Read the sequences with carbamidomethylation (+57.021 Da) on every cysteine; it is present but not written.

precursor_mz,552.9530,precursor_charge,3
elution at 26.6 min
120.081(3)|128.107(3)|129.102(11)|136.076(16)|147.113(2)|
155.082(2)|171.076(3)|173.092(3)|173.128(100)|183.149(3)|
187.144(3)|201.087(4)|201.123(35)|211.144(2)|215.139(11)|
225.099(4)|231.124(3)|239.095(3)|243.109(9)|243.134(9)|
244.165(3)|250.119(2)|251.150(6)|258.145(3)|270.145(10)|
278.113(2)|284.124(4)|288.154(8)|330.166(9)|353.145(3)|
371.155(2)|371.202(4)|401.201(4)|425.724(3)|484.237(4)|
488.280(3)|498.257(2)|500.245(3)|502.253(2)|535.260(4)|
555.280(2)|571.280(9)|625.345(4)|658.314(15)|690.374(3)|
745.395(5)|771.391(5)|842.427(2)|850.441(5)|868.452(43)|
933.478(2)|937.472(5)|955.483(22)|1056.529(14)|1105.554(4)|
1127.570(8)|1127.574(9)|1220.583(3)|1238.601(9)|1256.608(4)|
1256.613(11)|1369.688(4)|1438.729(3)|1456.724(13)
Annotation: {"y2": 243.109, "y3": 371.202, "y4": 500.245, "y5": 571.280, "y6": 658.314, "y7": 771.391, "y8": 868.452, "y9": 955.483, "y10": 1056.529, "y11": 1127.570, "y12": 1256.613, "y13": 1369.688, "y14": 1456.724, "b2": 201.123, "b3": 288.154, "y2-H2O": 225.099, "y8-H2O": 850.441, "y8-H2O^2": 425.724, "y9-H2O": 937.472, "y11-H2O^2": 555.280, "y12-H2O": 1238.601, "y14-H2O": 1438.729, "b3-H2O": 270.145, "a2": 173.128, "int. AT-H2O": 155.082, "int. AT": 173.092, "int. PL-CO": 183.149, "int. EA": 201.087, "int. PL": 211.144, "int. LE-CO": 215.139, "int. LE": 243.134, "int. EK": 258.145, "int. SLE": 330.166, "int. SLEA": 401.201, "int. PLSAE": 498.257}
Proposed peptide: SLSLEATSPLSAEKHS
How sure: 0.99
Molecular formula: C70H117N19O27; Theoretical neutral mass: 1655.8366 Da; Precursor mass error: +0.3 ppm; Explained intensity: 77%; Bonds covered: 13 of 15; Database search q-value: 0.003; From protein: Partner and localizer of BRCA2 (PALB2, Q86YC2); Organism: Homo sapiens; Observed mass: 1655.837 Da

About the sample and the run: The sample was prepared from Homo sapiens. The protease here was trypsin. Peptides were fragmented with HCD and the spectra were recorded on Q Exactive.